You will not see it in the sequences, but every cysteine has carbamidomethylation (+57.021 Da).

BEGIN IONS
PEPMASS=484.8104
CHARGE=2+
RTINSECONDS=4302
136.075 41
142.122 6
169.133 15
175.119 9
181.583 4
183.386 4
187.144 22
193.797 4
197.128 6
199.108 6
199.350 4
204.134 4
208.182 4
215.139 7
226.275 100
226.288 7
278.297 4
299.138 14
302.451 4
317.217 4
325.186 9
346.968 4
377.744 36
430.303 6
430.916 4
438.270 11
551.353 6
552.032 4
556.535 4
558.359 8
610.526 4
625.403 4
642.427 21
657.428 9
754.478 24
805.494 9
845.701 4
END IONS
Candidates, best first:
1) ITPVQLLGK 99%
Modified residues: none; Chemical formula: C45H81N11O12; Error: -0.4 ppm; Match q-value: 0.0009; From protein: Suppressor of forked domain-containing protein (CHLRE_12g506050v5, A0A2K3D2X4); Protein's organism: Chlamydomonas reinhardtii
Labelled peaks: 187.144 is a(2) | 197.128 is b(2)-H2O | 204.134 is y(2) | 215.139 is b(2) | 317.217 is y(3) | 325.186 is internal PVQ | 377.744 is y(7)++ | 430.303 is y(4) | 438.270 is internal PVQL | 551.353 is internal PVQLL | 558.359 is y(5) | 657.428 is y(6) | 754.478 is y(7)

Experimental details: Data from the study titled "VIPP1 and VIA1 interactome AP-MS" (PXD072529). The study's record names Synechocystis sp. PCC 6803 and Chlamydomonas reinhardtii. Sample conditions: extract: co-immunoprecipitation eluate, in-gel trypsin digest. The proteins underwent trypsin digestion. The data were collected using HCD fragmentation.